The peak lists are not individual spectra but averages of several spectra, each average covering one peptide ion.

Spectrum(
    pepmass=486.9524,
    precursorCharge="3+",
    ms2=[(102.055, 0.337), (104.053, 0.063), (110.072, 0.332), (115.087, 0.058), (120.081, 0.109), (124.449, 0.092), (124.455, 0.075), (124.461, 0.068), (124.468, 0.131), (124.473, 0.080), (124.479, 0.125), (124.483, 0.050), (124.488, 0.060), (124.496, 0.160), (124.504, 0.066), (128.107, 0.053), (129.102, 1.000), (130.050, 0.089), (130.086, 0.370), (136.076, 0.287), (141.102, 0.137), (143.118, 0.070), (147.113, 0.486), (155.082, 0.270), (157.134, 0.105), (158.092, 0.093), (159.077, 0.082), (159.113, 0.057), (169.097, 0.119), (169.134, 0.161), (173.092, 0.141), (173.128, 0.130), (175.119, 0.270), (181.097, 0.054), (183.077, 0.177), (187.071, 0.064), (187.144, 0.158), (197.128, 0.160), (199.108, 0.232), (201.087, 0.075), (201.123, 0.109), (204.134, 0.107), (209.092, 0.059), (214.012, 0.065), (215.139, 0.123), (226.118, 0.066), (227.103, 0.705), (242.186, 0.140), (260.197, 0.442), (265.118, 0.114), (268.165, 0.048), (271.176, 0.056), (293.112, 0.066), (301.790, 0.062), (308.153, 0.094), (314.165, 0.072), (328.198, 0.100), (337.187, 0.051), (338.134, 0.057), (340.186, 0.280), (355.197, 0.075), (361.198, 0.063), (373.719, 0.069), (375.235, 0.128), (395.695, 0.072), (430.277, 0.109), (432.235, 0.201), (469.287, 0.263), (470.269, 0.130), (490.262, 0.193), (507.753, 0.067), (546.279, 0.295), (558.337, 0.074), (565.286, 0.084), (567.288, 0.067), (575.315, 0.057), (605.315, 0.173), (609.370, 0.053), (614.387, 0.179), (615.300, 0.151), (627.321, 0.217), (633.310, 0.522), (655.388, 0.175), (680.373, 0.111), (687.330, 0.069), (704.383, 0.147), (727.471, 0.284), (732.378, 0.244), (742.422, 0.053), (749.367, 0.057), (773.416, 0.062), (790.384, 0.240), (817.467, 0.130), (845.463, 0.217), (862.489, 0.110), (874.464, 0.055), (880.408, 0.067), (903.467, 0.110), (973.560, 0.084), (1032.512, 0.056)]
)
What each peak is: 147.113 y1 +K, 260.197 y2 +I, 614.387 y5 +KPE, 727.471 y6 +L, 361.198 b3 +RFG, 432.235 b4 +A, 546.279 b5 +N, 633.310 b6 +S, 732.378 b7 +V, 845.463 b8 +L, 973.560 b9 +K, 129.102 y1-H2O, 130.086 y1-NH3, 242.186 y2-H2O, 615.300 b6-H2O, 308.153 b6-H2O++, 605.315 a6, 704.383 a7, 817.467 a8, 337.187 int. KPE-H2O, 340.186 int. PEI, 355.197 int. KPE, 102.055 Imm-E, 120.081 Imm-F
Possible identities:
1) RFGANSVLKPEIK [0.99]
Share of listed intensity explained: 41%; Cleavages seen: 9 of 12; Source protein: Aerobic glycerol-3-phosphate dehydrogenase (glpD, P13035)

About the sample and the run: This sample is of Escherichia coli origin. Precursor fragmentation: HCD.